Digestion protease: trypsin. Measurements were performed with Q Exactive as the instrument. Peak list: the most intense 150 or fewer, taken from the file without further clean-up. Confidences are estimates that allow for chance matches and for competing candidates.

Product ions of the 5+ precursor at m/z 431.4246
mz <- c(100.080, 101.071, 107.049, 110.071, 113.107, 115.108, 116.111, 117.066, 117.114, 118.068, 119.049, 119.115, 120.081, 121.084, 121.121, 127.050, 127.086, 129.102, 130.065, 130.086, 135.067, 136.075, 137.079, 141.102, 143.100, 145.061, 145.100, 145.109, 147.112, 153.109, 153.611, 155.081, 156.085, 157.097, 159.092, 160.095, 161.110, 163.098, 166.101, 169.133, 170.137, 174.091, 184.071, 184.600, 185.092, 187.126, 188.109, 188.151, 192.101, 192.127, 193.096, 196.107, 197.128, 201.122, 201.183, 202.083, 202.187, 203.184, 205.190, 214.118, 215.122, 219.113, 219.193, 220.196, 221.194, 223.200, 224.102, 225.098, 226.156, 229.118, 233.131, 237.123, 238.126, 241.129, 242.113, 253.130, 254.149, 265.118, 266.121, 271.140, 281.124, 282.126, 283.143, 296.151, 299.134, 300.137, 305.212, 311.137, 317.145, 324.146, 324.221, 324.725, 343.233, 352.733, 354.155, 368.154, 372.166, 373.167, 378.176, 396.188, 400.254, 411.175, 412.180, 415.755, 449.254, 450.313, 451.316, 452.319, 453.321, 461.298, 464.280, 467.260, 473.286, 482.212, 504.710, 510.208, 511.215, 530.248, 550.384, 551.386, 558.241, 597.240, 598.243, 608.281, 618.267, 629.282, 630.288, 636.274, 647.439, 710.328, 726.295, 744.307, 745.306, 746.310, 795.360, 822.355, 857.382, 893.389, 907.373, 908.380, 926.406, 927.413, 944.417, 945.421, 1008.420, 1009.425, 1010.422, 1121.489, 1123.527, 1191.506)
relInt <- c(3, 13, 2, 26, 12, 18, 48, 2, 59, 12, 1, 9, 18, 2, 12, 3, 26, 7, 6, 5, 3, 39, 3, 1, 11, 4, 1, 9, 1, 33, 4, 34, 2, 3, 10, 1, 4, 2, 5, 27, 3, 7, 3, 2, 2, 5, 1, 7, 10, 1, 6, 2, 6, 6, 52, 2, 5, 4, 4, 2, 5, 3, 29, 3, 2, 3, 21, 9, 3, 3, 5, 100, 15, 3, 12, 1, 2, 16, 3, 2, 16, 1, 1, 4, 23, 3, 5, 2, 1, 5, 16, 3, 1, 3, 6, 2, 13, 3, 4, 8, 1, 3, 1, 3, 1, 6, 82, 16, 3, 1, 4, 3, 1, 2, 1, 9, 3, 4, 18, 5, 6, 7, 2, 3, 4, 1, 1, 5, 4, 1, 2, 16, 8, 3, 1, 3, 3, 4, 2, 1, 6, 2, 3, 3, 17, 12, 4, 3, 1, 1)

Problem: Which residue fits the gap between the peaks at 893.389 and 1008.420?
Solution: Gap 115.031: aspartate (D), residue mass 115.027.

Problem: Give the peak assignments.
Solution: 451.316 [y1] | 550.384 [y2] | 647.439 [y3] | 324.221 [y3 2+] | 352.733 [y4 2+] | 473.286 [y7 2+] | 265.118 [b2] | 636.274 [b5] | 822.355 [b6] | 893.389 [b7] | 1008.420 [b8] | 504.710 [b8 2+] | 1121.489 [b9] | 415.755 [y6-H2O 2+] | 464.280 [y7-H2O 2+] | 618.267 [b5-H2O] | 237.123 [a2] | 608.281 [a5] | 184.071 [int GSG-H2O] | 202.083 [int GSG] | 224.102 [int SPG-H2O] | 242.113 [int SPG] | 254.149 [int GPV] | 299.134 [int PGSG] | 354.155 [int FSH-H2O] | 372.166 [int FSH] | 396.188 [int PGSGP] | 411.175 [int SHW] | 482.212 [int SHWA] | 510.208 [int HWAD] | 558.241 [int FSHW] | 110.071 [immonium H] | 136.075 [immonium Y] | 159.092 [immonium W] | 305.212 [tag ion] | 113.107 [reporter] | 115.108 [reporter] | 116.111 [reporter] | 117.114 [reporter] | 119.115 [reporter] | 121.121 [reporter] | 137.079 [immonium Y iso1] | 160.095 [immonium W iso1] | 238.126 [a2 iso1] | 266.121 [b2 iso1] | 300.137 [int PGSG iso1] | 324.725 [y3 2+ iso1] | 373.167 [int FSH iso1] | 412.180 [int SHW iso1] | 452.319 [y1 iso1] | 453.321 [y1 iso2] | 511.215 [int HWAD iso1] | 551.386 [y2 iso1] | 1009.425 [b8 iso1] | 1010.422 [b8 iso2]

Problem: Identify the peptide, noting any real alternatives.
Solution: TYFSHWADLSPGSGPVK[iTRAQ8plex]
Assignment confidence: confident
Other possibilities: nothing close